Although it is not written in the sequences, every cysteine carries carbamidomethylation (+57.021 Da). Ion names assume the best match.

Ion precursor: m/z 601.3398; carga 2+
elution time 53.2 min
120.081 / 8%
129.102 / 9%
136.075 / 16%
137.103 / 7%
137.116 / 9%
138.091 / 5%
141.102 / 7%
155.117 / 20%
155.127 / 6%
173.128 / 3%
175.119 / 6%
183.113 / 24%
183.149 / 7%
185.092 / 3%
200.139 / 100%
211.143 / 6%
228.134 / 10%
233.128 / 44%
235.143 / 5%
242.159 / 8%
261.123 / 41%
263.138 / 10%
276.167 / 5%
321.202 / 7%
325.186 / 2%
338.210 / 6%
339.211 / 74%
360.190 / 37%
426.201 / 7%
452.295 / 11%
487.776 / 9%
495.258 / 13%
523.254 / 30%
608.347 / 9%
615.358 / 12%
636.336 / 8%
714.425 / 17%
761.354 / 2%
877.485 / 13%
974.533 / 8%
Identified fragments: Imm-Y at 136.08, y1-H2O at 137.12, y1 at 155.13, internal LP-CO at 183.15, internal PS at 185.09, a2 at 200.14, internal LP at 211.14, b2 at 228.13, internal PY-CO at 233.13, internal YV-CO at 235.14, y2 at 242.16, internal PY at 261.12, internal YV at 263.14, y3-H2O at 321.20, b3 at 325.19, y3 at 339.21, internal PYV at 360.19, internal YVY at 426.20, y4 at 452.30, y8++ at 487.78, internal PYVY at 523.25, y5 at 615.36, internal PYVYI at 636.34, y6 at 714.43, y7 at 877.49, y8 at 974.53
Likeliest peptide: NLPYVYIPSK(+8) (0.99)
Mods: a heavy SILAC label on K10
Calculated mass: 1200.6634 Da
Precursor error: +1.4 ppm
Cleavages seen: 8 of 9
Protein match: H/ACA ribonucleoprotein complex subunit 2 (NHP2, Q9NX24)
Protein positions: 102-111
Protein's organism: Homo sapiens
Neutral mass: 1200.665 Da

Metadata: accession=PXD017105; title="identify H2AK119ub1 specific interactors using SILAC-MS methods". The analysed material came from Homo sapiens. The sample: strain: HEK293T; material: nuclear extract pull-down; extract: mononucleosome pull-down, in-gel digest; bait: H2AK119ub1 mononucleosome and unmodified H2A mononucleosome mixed. The protein sample was treated with trypsin for digestion. Instrument used: Q Exactive. Fragmentation used: HCD.